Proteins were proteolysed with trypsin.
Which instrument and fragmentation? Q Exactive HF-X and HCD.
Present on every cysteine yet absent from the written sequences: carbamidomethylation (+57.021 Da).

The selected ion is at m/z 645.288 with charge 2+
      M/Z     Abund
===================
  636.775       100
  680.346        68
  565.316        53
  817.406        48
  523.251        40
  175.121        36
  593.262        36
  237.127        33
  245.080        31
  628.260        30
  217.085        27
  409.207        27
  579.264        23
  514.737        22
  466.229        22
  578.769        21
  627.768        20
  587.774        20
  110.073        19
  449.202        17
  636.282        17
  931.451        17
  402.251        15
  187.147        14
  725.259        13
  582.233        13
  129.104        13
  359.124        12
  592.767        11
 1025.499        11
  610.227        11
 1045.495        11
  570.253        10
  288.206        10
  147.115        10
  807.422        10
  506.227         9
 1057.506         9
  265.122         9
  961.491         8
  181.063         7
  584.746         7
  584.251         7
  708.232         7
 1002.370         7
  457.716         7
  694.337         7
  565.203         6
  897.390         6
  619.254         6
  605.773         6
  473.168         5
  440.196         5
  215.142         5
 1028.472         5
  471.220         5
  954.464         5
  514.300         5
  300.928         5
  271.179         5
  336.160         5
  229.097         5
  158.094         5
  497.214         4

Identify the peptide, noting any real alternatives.
DENNHDYNLR [99%]

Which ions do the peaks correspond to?
175.12 y1 | 288.21 y2 | 402.25 y3 | 565.32 y4 | 680.35 y5 | 817.41 y6 | 409.21 y6++ | 931.45 y7 | 466.23 y7++ | 1045.50 y8 | 523.25 y8++ | 587.77 y9++ | 245.08 b2 | 359.12 b3 | 473.17 b4 | 610.23 b5 | 725.26 b6 | 1002.37 b8 | 158.09 y1-NH3 | 271.18 y2-NH3 | 457.72 y7-NH3++ | 1028.47 y8-NH3 | 514.74 y8-NH3++ | 578.77 y9-H2O++ | 579.26 y9-NH3++ | 708.23 b6-NH3 | 217.09 a2 | 582.23 a5 | 636.28 parent-H2O++ | 636.78 parent-NH3++ | 229.10 int NN | 110.07 imm. H

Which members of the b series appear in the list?
b2, b3, b4, b5, b6 and b8.

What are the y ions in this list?
y1, y2, y3, y4, y5, y6, y7, y8 and y9.

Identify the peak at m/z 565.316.
m/z 565.316 is due to y4, that is, the last 4 residues (YNLR), charge 1+.

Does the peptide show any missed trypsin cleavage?
No.